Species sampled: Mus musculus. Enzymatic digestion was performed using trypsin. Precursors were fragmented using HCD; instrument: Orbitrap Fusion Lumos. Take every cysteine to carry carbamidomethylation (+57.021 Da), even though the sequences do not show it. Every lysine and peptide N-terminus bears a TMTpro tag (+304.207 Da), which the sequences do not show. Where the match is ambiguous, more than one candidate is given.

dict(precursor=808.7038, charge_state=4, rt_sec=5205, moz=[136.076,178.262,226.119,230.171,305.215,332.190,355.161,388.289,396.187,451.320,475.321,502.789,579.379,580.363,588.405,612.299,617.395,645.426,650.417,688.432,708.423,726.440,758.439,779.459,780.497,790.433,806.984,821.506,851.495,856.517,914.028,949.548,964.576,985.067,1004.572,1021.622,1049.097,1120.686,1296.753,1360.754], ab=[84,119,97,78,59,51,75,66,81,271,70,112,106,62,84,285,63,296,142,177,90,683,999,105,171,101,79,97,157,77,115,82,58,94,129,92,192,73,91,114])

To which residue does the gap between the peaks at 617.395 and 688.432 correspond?
Observed 71.037, residue mass 71.037, matched to alanine (A).

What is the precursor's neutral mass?
3230.786 Da, obtained as 4 × (m/z − 1.00728).

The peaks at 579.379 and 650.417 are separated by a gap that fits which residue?
The distance between the peaks is 71.038, which fits the residue mass of alanine (A), 71.037.

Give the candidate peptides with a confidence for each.
QLAAYITDKVDAAQMPQEAQK
Confidence in the match: secure

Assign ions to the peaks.
451.320 y1, 1049.097 b14++, 688.432 b4, 851.495 b5, 650.417 y3, 1004.572 y6, 914.028 b11++, 502.789 y6++, 579.379 y2, 779.459 y4, 985.067 b13++, 136.076 imm. Y, 949.548 b12++, 806.984 b9++, 856.517 b10++, 355.161 int(PQE), 617.395 b3, 305.215 cleaved tag, 964.576 b6

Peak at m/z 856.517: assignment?
m/z 856.517 = b10++; the first 10 residues (QLAAYITDKV), charge 2+.

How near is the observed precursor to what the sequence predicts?
Against the calculated m/z of 808.7020, the error is +2.2 ppm.

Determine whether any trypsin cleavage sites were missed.
The number of missed sites is 1: after K9.